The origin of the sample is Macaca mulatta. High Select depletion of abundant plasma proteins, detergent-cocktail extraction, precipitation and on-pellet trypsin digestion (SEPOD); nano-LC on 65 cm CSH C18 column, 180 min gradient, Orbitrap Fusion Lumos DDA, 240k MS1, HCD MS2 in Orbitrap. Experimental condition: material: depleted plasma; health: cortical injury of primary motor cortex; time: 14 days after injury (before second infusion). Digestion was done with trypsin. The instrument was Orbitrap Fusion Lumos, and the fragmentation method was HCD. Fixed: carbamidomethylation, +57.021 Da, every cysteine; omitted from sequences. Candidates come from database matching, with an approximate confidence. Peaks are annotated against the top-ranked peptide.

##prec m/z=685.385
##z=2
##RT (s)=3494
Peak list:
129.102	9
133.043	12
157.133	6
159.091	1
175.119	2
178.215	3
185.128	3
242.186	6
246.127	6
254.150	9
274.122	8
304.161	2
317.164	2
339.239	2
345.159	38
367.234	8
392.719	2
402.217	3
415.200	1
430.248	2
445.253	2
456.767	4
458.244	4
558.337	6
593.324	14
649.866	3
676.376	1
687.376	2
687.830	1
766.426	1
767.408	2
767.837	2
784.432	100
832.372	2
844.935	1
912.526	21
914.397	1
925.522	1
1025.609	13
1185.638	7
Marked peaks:
175.119  y1 +R
445.253  y4 +VNG
558.337  y5 +L
687.376  y6 +E
784.432  y7 +P
392.719  y7^2
912.526  y8 +K
456.767  y8^2
1025.609  y9 +L
1185.638  y10 +C
593.324  y10^2
649.866  y11^2 +L
185.128  b2 +AL
345.159  b3 +C
458.244  b4 +L
925.522  b8
766.426  y7-H2O
767.408  y7-NH3
157.133  a2
317.164  a3
430.248  a4
676.376  prec-H2O^2
242.186  int LK
246.127  int LC-CO
274.122  int LC
339.239  int LKP
402.217  int CLK
133.043  Imm-C(cam)
Top candidate: ALCLKPELVNGR, possible; alternatively ALCLKPEIVNGR, possible
The sequence fits with Ile and with Leu.
Neutral mass: 1368.755 Da